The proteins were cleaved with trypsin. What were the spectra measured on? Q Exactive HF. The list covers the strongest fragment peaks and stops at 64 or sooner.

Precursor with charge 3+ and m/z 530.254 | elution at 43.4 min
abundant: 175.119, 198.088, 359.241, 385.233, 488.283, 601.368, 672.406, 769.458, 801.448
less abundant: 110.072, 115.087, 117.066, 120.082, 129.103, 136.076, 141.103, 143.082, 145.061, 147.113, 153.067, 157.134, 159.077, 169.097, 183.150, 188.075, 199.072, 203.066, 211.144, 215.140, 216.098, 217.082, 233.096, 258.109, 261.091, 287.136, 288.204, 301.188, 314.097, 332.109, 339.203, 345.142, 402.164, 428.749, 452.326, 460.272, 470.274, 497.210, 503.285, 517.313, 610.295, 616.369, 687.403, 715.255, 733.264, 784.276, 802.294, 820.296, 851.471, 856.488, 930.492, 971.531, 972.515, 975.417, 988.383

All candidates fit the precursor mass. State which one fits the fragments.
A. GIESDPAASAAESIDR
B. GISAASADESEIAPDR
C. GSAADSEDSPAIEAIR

Which one? C, GSAADSEDSPAIEAIR.

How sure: 99%
Marked peaks:
y(1)	175.12
y(2)	288.20
y(3)	359.24
y(4)	488.28
y(5)	601.37
y(5)++	301.19
y(6)	672.41
y(7)	769.46
y(7)++	385.23
y(8)	856.49
y(8)++	428.75
b(2)	145.06
b(3)	216.10
b(4)	287.14
b(5)	402.16
b(8)	733.26
b(9)	820.30
b(11)	988.38
y(4)-H2O	470.27
b(3)-H2O	198.09
b(8)-H2O	715.26
b(9)-H2O	802.29
a(2)	117.07
AA-CO internal	115.09
PA-CO internal	141.10
AA internal	143.08
SA internal	159.08
PA internal	169.10
SE-H2O internal	199.07
DS internal	203.07
SE internal	217.08
AAD internal	258.11
DSE-H2O internal	314.10
DSE internal	332.11
SAAD internal	345.14